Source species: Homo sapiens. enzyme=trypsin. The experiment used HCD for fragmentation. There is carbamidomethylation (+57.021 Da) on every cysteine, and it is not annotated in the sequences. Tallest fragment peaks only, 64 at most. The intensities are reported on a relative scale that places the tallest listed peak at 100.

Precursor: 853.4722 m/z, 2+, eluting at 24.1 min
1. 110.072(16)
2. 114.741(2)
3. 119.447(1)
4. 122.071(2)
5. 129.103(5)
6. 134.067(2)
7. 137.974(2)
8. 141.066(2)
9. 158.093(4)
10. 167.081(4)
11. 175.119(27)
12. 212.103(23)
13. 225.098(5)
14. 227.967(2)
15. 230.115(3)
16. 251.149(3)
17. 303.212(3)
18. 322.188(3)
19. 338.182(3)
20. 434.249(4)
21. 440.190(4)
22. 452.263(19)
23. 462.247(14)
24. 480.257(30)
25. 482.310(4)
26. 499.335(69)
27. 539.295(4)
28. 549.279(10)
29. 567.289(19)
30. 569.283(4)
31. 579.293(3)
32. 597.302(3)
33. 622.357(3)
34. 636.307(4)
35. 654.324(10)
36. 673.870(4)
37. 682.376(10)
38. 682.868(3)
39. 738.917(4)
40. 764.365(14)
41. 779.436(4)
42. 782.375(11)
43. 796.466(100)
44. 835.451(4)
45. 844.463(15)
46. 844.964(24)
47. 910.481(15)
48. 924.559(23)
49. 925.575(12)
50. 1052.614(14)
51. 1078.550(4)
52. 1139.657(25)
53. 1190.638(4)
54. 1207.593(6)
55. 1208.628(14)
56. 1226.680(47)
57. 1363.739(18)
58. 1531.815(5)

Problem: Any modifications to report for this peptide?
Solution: No reportable modification.

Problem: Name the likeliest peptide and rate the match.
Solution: GTALHSSQKPAEPVKR
Estimated confidence: 99%

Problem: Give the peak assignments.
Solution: 110.072 = immonium H, 141.066 = b2-H2O, 158.093 = y1-NH3, 175.119 = y1, 212.103 = b3-H2O, 225.098 = internal HS, 230.115 = b3, 251.149 = internal LH, 303.212 = y2, 322.188 = internal ALH, 338.182 = internal LHS, 440.190 = internal HSSQ, 452.263 = a5, 462.247 = b5-H2O, 480.257 = b5, 482.310 = y4-NH3, 499.335 = y4, 539.295 = a6, 549.279 = b6-H2O, 567.289 = b6, 622.357 = internal PAEPVK, 636.307 = b7-H2O, 654.324 = b7, 673.870 = y12-NH3^2, 682.376 = y12^2, 738.917 = y13^2, 764.365 = b8-H2O, 779.436 = y7-NH3, 782.375 = b8, 796.466 = y7, 844.463 = precursor-H2O^2, 844.964 = precursor-NH3^2, 910.481 = b9, 924.559 = y8, 1052.614 = y9, 1078.550 = b11, 1139.657 = y10, 1207.593 = b12, 1226.680 = y11, 1363.739 = y12, 1531.815 = b15

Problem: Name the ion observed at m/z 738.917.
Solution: m/z 738.917 is labelled y13^2, which refers to the last 13 residues (LHSSQKPAEPVKR), charge 2+.